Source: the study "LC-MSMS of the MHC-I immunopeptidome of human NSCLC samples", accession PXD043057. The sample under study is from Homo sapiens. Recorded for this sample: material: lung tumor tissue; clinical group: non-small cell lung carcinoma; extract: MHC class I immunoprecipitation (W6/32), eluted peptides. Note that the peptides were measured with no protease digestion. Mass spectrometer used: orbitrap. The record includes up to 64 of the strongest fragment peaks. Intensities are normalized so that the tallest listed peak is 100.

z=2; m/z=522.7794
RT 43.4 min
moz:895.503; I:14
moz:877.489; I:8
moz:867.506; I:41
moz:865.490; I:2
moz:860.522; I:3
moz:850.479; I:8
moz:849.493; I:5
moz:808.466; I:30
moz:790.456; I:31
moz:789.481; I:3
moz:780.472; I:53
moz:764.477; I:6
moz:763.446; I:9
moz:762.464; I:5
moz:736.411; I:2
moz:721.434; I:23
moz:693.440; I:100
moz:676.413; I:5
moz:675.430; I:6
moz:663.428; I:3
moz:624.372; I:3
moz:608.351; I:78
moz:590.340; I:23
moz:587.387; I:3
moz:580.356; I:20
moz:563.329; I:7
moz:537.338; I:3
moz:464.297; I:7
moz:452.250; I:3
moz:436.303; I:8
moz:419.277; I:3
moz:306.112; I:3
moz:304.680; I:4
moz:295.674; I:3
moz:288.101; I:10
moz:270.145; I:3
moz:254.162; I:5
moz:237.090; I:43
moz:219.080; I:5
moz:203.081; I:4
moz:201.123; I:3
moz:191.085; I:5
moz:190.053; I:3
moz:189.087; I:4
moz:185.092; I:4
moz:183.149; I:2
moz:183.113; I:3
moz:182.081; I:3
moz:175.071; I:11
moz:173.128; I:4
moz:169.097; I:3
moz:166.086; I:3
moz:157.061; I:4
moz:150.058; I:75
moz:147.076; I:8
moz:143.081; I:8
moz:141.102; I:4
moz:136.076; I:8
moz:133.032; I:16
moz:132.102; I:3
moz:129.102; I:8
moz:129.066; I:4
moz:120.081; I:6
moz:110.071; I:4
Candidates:
#1 RPPIGSISSM (high, 99%)
Chemical formula: C44H77N13O14S | Explained intensity: 77% | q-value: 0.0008 | Precursor neutral mass: 1043.544 Da
Assignments:
147.076: int(SS-CO)
150.058: y1
157.061: int(SS-H2O)
173.128: int(SI-CO)
175.071: int(SS)
183.113: int(SI-H2O)
201.123: int(SI)
219.080: y2-H2O
237.090: y2
254.162: b2
295.674: b6-H2O^2
304.680: b6^2
306.112: y3-H2O
436.303: a4
452.250: int(PPIGS)
464.297: b4
580.356: a6
590.340: b6-H2O
608.351: b6
693.440: a7
721.434: b7
780.472: a8
790.456: b8-H2O
808.466: b8
867.506: a9
877.489: b9-H2O
895.503: b9